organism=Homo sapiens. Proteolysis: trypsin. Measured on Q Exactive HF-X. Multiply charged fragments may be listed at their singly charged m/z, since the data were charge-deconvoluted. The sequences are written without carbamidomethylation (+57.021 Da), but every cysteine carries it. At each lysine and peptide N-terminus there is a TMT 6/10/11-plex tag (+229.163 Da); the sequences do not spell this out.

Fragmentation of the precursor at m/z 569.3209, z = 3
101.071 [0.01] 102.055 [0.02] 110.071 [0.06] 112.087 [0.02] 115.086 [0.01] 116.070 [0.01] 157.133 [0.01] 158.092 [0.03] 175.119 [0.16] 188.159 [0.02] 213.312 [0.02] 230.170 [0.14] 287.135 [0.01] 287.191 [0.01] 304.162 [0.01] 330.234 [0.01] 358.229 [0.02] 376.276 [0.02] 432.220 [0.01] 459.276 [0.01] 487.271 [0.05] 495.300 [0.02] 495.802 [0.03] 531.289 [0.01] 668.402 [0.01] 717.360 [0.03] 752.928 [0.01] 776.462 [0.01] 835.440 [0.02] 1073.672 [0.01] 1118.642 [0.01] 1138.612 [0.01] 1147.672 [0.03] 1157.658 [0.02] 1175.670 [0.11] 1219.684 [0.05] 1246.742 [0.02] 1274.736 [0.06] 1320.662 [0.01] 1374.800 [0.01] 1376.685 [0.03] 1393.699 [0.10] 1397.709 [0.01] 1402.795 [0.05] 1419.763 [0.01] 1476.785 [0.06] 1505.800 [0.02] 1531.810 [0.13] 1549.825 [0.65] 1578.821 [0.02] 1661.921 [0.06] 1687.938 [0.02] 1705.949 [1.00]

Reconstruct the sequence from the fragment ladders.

A precursor at m/z 569.3209 with charge 3+ means a neutral mass of 1704.941 Da.

Starting from water plus a proton (19.018), the y series reads from the C-terminus:
y1 175.119: +156.101 = R
y2 304.162: +129.043 = E
y3 432.220: +128.058 = Q
y4 531.289: +99.069 = V
y 1118.642: +587.353 = a gap, left open
y 1219.684: +101.042 = T
y 1419.763: +200.079 = a gap, perhaps A + E
Last y -> MH+ (whole peptide): 286.19 = G with the terminal +229.16

With a proton (1.007) as the starting point, the b ladder from the N-terminus reads:
b1 287.191: +286.184 = G with the terminal +229.16
b2 358.229: +71.038 = A
b3 487.271: +129.042 = E
b5 717.360: +230.089 = a gap, perhaps E + T, or M + V
b7 1175.670: +458.310 = a gap, perhaps K(+229.16) + T
b8 1274.736: +99.066 = V
b9 1402.795: +128.059 = Q
Spacing between the final b ion and MH+ minus water: 285.14 = a gap, perhaps E + R, or V + W

The complement of y 1118.642 lies 129.05 from b 717.360: E

The steps fix GAETE{458.310}VQER, where a mass stands for residues that they leave open.

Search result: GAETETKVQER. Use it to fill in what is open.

TK[TMT6plex] accounts for the 458.310 gap (calc. 458.306).
The whole peptide comes to 1704.941 Da, against 1704.941 measured.

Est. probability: 99%
Peak identities: y1 (175.12), y2 (304.16), y3 (432.22), y4 (531.29), y6^2 (495.30), y7 (1118.64), y8 (1219.68), y10 (1419.76), b1 (287.19), b2 (358.23), b3 (487.27), b5 (717.36), b7 (1175.67), b8 (1274.74), b9 (1402.80), y1-NH3 (158.09), y2-NH3 (287.14), b7-H2O (1157.66), a2 (330.23), a3 (459.28), a7 (1147.67), a8 (1246.74), a9 (1374.80), precursor (1705.95), imm(Q) (101.07), imm(E) (102.06), imm(R-NH3) (112.09), cleaved tag (230.17), y6^2 iso1 (495.80)